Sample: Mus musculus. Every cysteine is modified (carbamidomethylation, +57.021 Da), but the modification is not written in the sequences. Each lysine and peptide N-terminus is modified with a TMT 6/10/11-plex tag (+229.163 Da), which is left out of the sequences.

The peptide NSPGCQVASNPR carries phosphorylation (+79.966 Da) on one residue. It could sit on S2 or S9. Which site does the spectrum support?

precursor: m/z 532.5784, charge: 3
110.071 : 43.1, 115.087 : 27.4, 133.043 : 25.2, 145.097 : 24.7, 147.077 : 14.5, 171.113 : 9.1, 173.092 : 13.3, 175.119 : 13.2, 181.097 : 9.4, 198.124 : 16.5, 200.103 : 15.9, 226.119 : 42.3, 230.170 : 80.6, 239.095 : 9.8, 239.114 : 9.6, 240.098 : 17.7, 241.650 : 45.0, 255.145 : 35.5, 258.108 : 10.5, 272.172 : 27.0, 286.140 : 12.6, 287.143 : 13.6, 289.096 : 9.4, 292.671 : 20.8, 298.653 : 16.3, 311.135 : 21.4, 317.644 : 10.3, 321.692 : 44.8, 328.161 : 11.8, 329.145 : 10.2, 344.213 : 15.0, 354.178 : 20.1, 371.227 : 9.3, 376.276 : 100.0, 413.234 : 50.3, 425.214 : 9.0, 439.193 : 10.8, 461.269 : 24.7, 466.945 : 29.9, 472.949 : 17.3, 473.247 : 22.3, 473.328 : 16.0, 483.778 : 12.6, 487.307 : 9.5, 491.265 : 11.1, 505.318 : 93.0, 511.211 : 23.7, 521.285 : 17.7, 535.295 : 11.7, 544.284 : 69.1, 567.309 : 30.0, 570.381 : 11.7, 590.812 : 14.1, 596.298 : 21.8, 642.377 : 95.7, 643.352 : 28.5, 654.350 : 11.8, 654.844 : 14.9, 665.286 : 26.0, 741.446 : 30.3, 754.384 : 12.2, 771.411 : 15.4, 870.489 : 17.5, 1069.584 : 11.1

S2 carries the modification: NS[Phospho]PGCQVASNPR. The ion evidence from y5 at 544.284, y6 at 643.352 and b4 at 665.286 matches a modified S2 and not a modification on S9.

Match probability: 0.99
Ion assignments: 230.170 (whole tag), 544.284 (y5), 413.234 (b2-H3PO4), 255.145 (y2-NH3), 567.309 (b4-H3PO4), 643.352 (y6), 272.172 (y2), 665.286 (b4), 133.043 (imm(C(cam))), 511.211 (b2), 473.247 (y4), 771.411 (y7), 344.213 (b1), 175.119 (y1), 754.384 (y7-NH3)